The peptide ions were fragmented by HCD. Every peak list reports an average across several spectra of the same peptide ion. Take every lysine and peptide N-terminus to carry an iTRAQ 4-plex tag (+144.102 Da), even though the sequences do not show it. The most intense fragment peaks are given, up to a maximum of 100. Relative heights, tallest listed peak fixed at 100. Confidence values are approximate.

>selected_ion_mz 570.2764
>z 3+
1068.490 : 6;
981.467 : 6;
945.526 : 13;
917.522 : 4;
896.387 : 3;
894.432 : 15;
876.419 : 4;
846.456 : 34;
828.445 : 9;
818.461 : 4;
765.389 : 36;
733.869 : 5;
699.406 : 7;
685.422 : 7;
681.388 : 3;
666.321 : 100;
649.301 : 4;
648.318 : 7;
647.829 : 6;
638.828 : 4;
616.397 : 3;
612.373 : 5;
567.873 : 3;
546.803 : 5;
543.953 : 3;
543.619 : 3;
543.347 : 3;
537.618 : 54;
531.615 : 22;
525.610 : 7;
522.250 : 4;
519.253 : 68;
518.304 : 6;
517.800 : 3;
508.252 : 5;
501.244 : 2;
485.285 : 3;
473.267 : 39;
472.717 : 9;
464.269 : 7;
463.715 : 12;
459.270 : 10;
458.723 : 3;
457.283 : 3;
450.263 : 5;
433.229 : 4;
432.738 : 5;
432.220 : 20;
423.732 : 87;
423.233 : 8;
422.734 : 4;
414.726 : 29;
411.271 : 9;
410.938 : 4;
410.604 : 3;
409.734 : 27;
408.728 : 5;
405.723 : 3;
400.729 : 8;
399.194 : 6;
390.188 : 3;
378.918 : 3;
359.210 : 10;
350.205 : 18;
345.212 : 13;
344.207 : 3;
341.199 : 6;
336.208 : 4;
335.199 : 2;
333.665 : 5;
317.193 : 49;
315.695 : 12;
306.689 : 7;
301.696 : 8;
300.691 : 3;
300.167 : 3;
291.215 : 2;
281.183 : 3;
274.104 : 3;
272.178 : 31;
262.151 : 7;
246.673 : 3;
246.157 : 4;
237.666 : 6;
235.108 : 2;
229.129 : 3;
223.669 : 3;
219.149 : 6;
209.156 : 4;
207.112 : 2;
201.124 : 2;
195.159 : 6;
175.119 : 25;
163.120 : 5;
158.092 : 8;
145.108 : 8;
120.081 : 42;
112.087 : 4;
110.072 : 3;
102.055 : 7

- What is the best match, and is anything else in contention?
  KGS(+79.97)SSEVFSDAAR (strong, 95%)

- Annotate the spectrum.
  175.12 y1, 246.16 y2, 317.19 y3, 432.22 y4, 519.25 y5, 666.32 y6, 333.67 y6 2+, 765.39 y7, 894.43 y8, 981.47 y9, 1068.49 y10, 209.16 b1 2+, 237.67 b2 2+, 472.72 b6 2+, 522.25 b7 2+, 158.09 y1-NH3, 229.13 y2-NH3, 300.17 y3-NH3, 501.24 y5-H2O, 648.32 y6-H2O, 649.30 y6-NH3, 876.42 y8-H2O, 543.35 b3-H3PO4, 272.18 b3-H3PO4 2+, 315.70 b4-H3PO4 2+, 359.21 b5-H3PO4 2+, 399.19 b5-H2O 2+, 846.46 b6-H3PO4, 423.73 b6-H3PO4 2+, 463.72 b6-H2O 2+, 945.53 b7-H3PO4, 473.27 b7-H3PO4 2+, 546.80 b8-H3PO4 2+, 647.83 b10-H3PO4 2+, 537.62 prec-H3PO4 3+, 207.11 internal FS-CO, 235.11 internal FS, 274.10 internal SDA, 102.06 immonium E, 112.09 immonium R-NH3, 120.08 immonium F, 145.11 intact tag, 433.23 y4 isotope

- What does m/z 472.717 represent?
  You are looking at b6 2+ at m/z 472.717, which corresponds to the first 6 residues (KGSSSE), charge 2+.

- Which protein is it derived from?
  Rho GTPase-activating protein 21 (Arhgap21, Q6DFV3), residues 916 to 928.